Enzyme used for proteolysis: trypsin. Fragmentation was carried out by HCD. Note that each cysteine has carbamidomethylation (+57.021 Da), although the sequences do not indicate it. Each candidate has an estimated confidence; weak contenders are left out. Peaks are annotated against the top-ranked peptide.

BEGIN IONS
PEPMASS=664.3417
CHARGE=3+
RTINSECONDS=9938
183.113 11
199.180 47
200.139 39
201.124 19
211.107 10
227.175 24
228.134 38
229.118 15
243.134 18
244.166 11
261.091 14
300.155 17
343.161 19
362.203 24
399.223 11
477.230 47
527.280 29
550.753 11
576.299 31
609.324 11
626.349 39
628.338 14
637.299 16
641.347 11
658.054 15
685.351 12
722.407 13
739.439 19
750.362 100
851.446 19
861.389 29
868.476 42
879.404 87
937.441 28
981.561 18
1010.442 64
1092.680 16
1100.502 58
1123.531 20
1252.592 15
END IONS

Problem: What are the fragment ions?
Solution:
362.20 → y3
477.23 → y4
576.30 → y5
750.36 → y7
879.40 → y8
1010.44 → y9
1123.53 → y10
228.13 → b2
343.16 → b3
527.28 → b5
626.35 → b6
739.44 → b7
868.48 → b8
981.56 → b9
861.39 → y8-H2O
211.11 → b2-NH3
609.32 → b6-NH3
722.41 → b7-NH3
851.45 → b8-NH3
200.14 → a2
201.12 → internal LD-CO
229.12 → internal LD
243.13 → internal LE
261.09 → internal MQ(+0.98)
300.16 → internal DLA
399.22 → internal DLAV

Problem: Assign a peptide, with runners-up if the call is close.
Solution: NLDLAVLELMQ(+0.98)SSVDNTK (secure, 99%)

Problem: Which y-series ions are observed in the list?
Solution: y3, y4, y5, y7, y8, y9 and y10.